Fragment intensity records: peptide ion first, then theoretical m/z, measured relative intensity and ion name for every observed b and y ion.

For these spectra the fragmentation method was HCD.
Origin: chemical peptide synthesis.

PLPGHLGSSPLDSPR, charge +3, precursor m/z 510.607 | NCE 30
175.119,0.031 = y1
211.144,0.307 = b2
251.642,0.030 = b5++
272.172,0.025 = y2
308.184,0.016 = b6++
336.695,0.018 = b7++
342.687,0.142 = y6++
359.204,0.169 = y3
380.211,0.009 = b8++
386.203,0.011 = y7++
423.727,0.011 = b9++
474.231,0.096 = y4
502.277,0.068 = b5
583.302,0.183 = y11++
587.315,0.074 = y5
611.812,0.058 = y12++
660.339,1.000 = y13++
684.367,0.170 = y6
716.881,0.135 = y14++
771.400,0.062 = y7
846.447,0.040 = b9
858.432,0.063 = y8
915.453,0.280 = y9
1028.537,0.107 = y10
1222.617,0.011 = y12

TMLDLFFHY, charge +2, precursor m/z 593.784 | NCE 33
233.095,0.642 = b2
319.140,1.000 = y2
346.180,0.035 = b3
461.206,0.056 = b4
466.208,0.368 = y3
613.277,0.229 = y4
726.361,0.334 = y5
841.388,0.552 = y6
954.472,0.871 = y7
1085.512,0.054 = y8

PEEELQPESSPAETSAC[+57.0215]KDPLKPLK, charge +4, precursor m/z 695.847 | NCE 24
147.113,0.010 = y1
227.103,0.225 = b2
348.244,0.013 = y6++
356.145,0.074 = b3
357.250,0.075 = y3
485.188,0.221 = b4
485.345,0.008 = y4
552.299,0.209 = y15+++
581.310,0.048 = y16+++
598.272,0.347 = b5
610.321,0.022 = y17+++
628.855,0.010 = y11++
679.379,0.028 = y12++
685.686,1.000 = y19+++
695.481,0.066 = y6
726.330,0.556 = b6
743.900,0.031 = y13++
779.419,0.033 = y14++
827.945,0.423 = y15++
871.461,0.111 = y16++
914.977,0.351 = y17++
952.426,0.021 = b8
979.499,0.054 = y18++
1028.025,0.576 = y19++
1039.458,0.013 = b9
1126.490,0.015 = b10

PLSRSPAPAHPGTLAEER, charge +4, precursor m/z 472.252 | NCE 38
175.119,0.353 = y1
211.144,0.050 = b2
227.642,0.043 = b4++
271.158,0.050 = b5++
304.162,0.473 = y2
319.685,0.035 = b6++
338.854,0.012 = b10+++
355.203,0.133 = b7++
390.212,0.013 = b12+++
403.730,0.094 = b8++
433.204,0.142 = y3
436.727,0.135 = y8++
439.248,0.055 = b9++
454.277,0.057 = b4
504.241,0.483 = y4
507.778,0.056 = b10++
541.309,0.079 = b5
584.815,0.011 = b12++
589.302,0.017 = y11++
596.983,0.013 = y17+++
617.325,0.307 = y5
673.347,0.010 = y13++
709.399,0.366 = b7
718.373,0.324 = y6
775.394,0.780 = y7
806.452,0.029 = b8
856.442,0.014 = b17++
872.447,1.000 = y8
877.489,0.423 = b9
1014.548,0.030 = b10

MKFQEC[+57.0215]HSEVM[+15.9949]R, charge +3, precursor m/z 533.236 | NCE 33
175.119,0.084 = y1
260.143,0.174 = b2
322.154,0.026 = y2
387.682,0.064 = y6++
407.211,0.094 = b3
421.223,0.064 = y3
467.697,0.131 = y7++
481.205,0.028 = b7++
524.721,0.017 = b8++
532.218,0.119 = y8++
550.265,0.077 = y4
589.242,0.018 = b9++
596.248,0.125 = y9++
637.297,0.238 = y5
638.776,0.107 = b10++
664.312,0.015 = b5
669.782,1.000 = y10++
733.829,0.238 = y11++
774.356,0.093 = y6
824.343,0.019 = b6
934.387,0.062 = y7
1063.430,0.107 = y8